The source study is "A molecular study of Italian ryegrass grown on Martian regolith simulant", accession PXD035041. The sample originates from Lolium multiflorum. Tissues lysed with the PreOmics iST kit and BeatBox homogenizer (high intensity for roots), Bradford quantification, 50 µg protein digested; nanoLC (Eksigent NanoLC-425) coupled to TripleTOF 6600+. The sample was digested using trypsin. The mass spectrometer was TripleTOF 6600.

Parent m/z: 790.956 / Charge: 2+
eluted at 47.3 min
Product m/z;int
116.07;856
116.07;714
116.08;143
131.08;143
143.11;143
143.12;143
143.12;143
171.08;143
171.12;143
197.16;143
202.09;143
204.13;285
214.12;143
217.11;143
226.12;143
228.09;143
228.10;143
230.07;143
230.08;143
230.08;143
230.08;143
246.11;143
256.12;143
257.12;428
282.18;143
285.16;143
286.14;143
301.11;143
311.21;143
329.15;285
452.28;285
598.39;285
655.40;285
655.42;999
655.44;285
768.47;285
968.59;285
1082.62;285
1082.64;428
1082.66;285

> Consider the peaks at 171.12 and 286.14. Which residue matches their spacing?
A residue mass of 115.03, that of aspartate (D), matches the observed gap of 115.02.

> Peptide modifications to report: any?
The answer is no.

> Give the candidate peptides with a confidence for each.
AVDNVNSIIGPALIGK (0.99)

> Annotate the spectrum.
655.42 (y7) | 204.13 (y2) | 329.15 (int. VDN) | 452.28 (int. PALIG) | 598.39 (y6) | 768.47 (y8) | 968.59 (y10) | 1082.66 (y11) | 143.12 (a2) | 171.12 (b2) | 226.12 (int. GPA) | 282.18 (int. PAL) | 286.14 (b3)

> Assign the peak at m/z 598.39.
m/z 598.39: y6, the last 6 residues (PALIGK), charge 1+.